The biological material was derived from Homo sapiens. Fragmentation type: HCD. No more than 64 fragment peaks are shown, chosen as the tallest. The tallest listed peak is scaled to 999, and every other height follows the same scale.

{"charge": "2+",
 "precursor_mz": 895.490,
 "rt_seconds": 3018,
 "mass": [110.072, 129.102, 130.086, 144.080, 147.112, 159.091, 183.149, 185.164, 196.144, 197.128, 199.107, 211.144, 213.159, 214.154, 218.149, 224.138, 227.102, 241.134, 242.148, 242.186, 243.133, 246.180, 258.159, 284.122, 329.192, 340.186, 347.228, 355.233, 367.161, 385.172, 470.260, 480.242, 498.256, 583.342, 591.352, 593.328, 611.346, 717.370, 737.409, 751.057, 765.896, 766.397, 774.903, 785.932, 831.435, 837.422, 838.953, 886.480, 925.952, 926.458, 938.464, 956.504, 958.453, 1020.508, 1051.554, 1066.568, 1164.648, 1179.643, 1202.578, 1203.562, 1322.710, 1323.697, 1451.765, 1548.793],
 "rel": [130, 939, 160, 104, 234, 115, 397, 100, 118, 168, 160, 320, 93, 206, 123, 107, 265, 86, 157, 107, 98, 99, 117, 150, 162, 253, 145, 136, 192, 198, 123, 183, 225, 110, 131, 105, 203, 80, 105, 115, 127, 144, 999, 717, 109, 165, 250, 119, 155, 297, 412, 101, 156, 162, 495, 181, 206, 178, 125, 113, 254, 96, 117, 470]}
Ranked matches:
1. KIPEGTILTMDMLTVK [very strong, 99%]
Mods: none
Chemical formula: C79H140N18O24S2
Matched intensity: 48%
Protein: N-acetylneuraminate-9-phosphate synthase (NANS, Q9NR45)
Taxon: Homo sapiens
Matched peaks: 129.102 (y1-H2O), 130.086 (y1-NH3), 147.112 (y1), 242.186 (b2), 246.180 (y2), 284.122 (int. PEG), 340.186 (int. IPE), 347.228 (y3), 385.172 (int. PEGT), 498.256 (int. PEGTI), 591.352 (y5), 717.370 (y13-H2O++), 765.896 (y14-H2O++), 766.397 (y14-NH3++), 774.903 (y14++), 831.435 (y15++), 837.422 (y7), 886.480 (prec-H2O++), 938.464 (y8), 1051.554 (y9), 1164.648 (y10), 1322.710 (y12), 1451.765 (y13), 1548.793 (y14)